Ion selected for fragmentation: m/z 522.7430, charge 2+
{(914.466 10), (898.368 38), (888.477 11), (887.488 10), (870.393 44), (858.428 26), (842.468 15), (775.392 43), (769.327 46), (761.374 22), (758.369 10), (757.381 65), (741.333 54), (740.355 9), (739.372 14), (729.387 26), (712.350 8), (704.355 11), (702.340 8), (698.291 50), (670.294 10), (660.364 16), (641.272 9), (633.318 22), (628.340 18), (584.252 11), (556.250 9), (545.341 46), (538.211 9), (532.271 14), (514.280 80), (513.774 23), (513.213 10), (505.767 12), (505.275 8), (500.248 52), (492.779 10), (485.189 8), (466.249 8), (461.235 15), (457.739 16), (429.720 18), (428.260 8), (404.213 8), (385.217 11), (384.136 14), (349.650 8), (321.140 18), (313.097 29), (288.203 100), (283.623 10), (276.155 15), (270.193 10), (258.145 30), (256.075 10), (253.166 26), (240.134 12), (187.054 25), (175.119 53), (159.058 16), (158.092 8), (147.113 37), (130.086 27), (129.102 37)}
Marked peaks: no assignments
Possible peptides: unknown

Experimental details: The sample under study is from Mus musculus. The sample: material: liver; extract: carbamyl-lysine peptide immunoenrichment. The protein sample was treated with trypsin for digestion. Acquisition: HCD on Orbitrap Fusion Lumos.